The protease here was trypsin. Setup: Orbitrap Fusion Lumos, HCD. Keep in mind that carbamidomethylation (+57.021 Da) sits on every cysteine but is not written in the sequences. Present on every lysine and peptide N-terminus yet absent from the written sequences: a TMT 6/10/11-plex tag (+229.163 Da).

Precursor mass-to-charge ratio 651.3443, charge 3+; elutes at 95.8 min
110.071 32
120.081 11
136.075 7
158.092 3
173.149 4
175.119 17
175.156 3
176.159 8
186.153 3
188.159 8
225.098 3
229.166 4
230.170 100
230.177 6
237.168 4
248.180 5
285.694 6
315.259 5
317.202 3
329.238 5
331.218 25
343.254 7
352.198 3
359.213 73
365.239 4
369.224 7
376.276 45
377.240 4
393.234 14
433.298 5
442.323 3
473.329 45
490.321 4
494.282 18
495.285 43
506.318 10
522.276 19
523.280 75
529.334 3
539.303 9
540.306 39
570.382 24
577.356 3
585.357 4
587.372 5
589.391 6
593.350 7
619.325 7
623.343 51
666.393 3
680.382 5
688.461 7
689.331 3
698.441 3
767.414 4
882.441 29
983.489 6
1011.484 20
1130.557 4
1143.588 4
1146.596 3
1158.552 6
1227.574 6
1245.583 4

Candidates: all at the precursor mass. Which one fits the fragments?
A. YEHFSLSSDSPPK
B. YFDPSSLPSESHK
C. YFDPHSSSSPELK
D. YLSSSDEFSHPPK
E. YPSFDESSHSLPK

YLSSSDEFSHPPK, labeled D. Counting the matched b and y ions gives 7 for A, 3 for B, 3 for C, 14 for D and 4 for E.

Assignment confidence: near certain
Assignments: [(110.071, "Imm-H"), (120.081, "Imm-F"), (136.075, "Imm-Y"), (230.170, "tag ion"), (237.168, "y2^2"), (285.694, "y3^2"), (365.239, "a1"), (376.276, "y1"), (393.234, "b1"), (473.329, "y2"), (506.318, "b2"), (570.382, "y3"), (593.350, "b3"), (680.382, "b4"), (767.414, "b5"), (882.441, "b6"), (983.489, "a7"), (1011.484, "b7"), (1130.557, "a8"), (1158.552, "b8"), (1227.574, "b9-18"), (1245.583, "b9")]